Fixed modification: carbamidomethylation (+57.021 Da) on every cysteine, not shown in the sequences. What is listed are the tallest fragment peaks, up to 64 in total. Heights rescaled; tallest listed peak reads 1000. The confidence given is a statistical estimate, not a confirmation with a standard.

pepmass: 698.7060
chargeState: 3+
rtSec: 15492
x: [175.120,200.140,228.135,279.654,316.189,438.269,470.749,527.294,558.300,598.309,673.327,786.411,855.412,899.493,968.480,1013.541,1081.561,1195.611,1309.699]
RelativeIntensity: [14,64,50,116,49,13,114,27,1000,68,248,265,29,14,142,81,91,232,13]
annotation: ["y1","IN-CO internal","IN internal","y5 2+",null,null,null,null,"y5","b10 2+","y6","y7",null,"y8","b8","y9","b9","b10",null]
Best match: YGYSLRDIINILDPQASR
Match probability: 0.65
Next best: YGYSLRDIINLLDPQASR, 0.25
Precursor neutral mass: 2093.096 Da

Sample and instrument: The sample is from Pseudomonas putida KT2440. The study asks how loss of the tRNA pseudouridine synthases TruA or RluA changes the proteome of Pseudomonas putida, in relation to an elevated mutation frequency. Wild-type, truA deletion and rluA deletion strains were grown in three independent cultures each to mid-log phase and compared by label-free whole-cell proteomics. Experimental condition: strain: PaW85 (KT2440 isogenic); material: whole cells; genotype: truA deletion; medium: M9 glucose + casamino acids; time: mid-log phase. Enzyme: trypsin. These spectra were measured on LTQ Orbitrap XL.